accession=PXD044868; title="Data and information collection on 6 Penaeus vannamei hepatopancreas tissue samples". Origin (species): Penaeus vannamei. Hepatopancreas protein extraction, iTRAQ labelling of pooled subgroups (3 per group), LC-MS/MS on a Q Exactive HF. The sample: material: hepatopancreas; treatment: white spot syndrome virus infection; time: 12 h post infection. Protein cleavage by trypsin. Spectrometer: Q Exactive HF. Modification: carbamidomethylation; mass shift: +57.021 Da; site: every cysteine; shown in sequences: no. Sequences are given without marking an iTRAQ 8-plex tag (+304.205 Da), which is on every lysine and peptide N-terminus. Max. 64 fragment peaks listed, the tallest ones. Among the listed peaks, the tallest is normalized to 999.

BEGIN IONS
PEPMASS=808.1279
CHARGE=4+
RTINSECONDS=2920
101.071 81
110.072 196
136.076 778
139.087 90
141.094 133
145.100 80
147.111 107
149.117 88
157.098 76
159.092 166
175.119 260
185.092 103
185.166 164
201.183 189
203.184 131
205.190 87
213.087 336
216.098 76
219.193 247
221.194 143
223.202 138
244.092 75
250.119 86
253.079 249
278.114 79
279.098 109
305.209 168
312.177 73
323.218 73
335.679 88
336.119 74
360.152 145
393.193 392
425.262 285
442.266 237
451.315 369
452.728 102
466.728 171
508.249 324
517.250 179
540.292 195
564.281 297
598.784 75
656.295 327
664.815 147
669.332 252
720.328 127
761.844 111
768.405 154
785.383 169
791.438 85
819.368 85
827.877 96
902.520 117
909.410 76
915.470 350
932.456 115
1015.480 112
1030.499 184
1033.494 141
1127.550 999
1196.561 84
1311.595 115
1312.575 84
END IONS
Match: HNNDFTYDQTNYDGLPDFVEDLHR (confident)
Elemental formula: C135[13C]7H201N38[15N]O48; Bonds covered: 19 of 23; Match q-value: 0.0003; Observed mass: 3228.482 Da
Annotation: 175.119 [y1], 312.177 [y2], 425.262 [y3], 540.292 [y4], 669.332 [y5], 768.405 [y6], 915.470 [y7], 1030.499 [y8], 1127.550 [y9], 564.281 [y9^2+], 442.266 [b1], 335.679 [b3^2+], 785.383 [b4], 393.193 [b4^2+], 932.456 [b5], 466.728 [b5^2+], 1033.494 [b6], 517.250 [b6^2+], 1196.561 [b7], 598.784 [b7^2+], 1311.595 [b8], 656.295 [b8^2+], 720.328 [b9^2+], 827.877 [b11^2+], 909.410 [b12^2+], 1015.480 [b6-H2O], 508.249 [b6-H2O^2+], 761.844 [b10-H2O^2+], 819.368 [b11-NH3^2+], 185.092 [int PD-CO], 213.087 [int PD], 216.098 [int TN], 244.092 [int DQ], 250.119 [int NY-CO], 278.114 [int NY], 279.098 [int YD], 336.119 [int YDG], 101.071 [Q immonium], 110.072 [H immonium], 136.076 [Y immonium]